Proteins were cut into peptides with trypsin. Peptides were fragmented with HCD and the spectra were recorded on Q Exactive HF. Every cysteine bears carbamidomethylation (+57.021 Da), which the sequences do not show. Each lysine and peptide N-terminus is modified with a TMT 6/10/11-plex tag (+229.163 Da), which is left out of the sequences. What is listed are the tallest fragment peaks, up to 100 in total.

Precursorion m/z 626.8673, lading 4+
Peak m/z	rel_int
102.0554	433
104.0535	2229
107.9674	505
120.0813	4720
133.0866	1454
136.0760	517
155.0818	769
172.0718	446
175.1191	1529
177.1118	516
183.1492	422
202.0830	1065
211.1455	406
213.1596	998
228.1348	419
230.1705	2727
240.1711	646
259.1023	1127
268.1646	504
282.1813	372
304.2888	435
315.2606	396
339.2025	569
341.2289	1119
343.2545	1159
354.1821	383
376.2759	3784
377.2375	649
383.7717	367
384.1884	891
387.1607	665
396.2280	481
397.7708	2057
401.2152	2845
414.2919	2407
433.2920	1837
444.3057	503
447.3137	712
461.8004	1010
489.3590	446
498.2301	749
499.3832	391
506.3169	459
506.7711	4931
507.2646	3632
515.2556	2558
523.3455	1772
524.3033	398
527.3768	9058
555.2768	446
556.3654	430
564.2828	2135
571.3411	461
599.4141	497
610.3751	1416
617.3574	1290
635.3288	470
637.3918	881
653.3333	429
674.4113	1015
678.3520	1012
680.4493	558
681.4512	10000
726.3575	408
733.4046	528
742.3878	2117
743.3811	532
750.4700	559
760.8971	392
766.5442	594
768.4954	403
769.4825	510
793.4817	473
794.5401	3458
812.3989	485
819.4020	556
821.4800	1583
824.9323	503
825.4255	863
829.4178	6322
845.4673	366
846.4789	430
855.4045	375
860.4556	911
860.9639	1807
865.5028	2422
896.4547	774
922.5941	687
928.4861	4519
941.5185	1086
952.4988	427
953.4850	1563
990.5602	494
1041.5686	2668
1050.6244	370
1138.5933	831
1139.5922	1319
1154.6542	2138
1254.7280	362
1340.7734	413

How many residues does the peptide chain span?
Residues: 23.

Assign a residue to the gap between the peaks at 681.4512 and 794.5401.
Gap: 113.0889 | Match: leucine or isoleucine (L/I) | Residue mass: 113.0841

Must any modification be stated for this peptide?
No reportable modification.

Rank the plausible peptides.
* IAIPGLAGAGNSVLLVSNLNPER | 0.99

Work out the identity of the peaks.
imm E (102.0554), internal PG (155.0818), internal GN (172.0718), y1 (175.1191), internal IP-CO (183.1492), internal NS (202.0830), internal IP (211.1455), internal VL (213.1596), internal NL (228.1348), intact tag (230.1705), internal GNS (259.1023), internal IPG (268.1646), internal AIP (282.1813), a1 (315.2606), internal AIPG (339.2025), b1 (343.2545), y3-NH3 (384.1884), internal PGLAG (396.2280), y3 (401.2152), b2 (414.2919), y4-NH3 (498.2301), a3 (499.3832), y4 (515.2556), b3 (527.3768), b5 (681.4512), y6 (742.3878), a6 (766.5442), b6 (794.5401), y7-NH3 (812.3989), y7 (829.4178), b8 (922.5941), y8 (928.4861), y9 (1041.5686), y10 (1154.6542)